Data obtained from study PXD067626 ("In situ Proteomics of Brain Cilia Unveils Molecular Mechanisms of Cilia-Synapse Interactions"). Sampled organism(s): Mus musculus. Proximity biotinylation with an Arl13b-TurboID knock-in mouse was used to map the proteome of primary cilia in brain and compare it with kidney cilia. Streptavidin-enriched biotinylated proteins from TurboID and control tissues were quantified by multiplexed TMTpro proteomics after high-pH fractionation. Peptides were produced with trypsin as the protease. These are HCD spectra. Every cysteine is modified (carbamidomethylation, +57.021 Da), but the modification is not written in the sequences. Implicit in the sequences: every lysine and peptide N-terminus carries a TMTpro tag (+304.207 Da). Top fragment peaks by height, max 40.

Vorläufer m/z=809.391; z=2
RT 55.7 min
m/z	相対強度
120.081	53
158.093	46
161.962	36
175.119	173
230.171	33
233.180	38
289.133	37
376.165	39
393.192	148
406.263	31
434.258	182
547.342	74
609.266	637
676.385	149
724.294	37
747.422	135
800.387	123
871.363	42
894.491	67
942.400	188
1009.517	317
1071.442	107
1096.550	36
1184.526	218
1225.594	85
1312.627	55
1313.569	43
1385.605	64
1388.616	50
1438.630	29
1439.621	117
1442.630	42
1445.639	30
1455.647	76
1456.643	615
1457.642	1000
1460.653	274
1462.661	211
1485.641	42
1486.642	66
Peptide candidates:
* EIEAFDSESMR 99%
Calculated mass: 1616.7677 Da | Intensity explained: 52% | Bonds covered: 10 of 10 | Source protein: Serine/threonine-protein kinase TAO1 (Taok1, Q5F2E8) | Residues: 874-884 | Taxon: Mus musculus | Stretches of unproven order: none
Ions assigned: F immonium 120.081, y1-NH3 158.093, y1 175.119, y2-NH3 289.133, y3-NH3 376.165, y3 393.192, a1 406.263, b1 434.258, b2 547.342, y5 609.266, b3 676.385, y6 724.294, b4 747.422, precursor-H2O++ 800.387, y7 871.363, b5 894.491, y8 942.400, b6 1009.517, y9 1071.442, b7 1096.550, y10 1184.526, b8 1225.594, b9 1312.627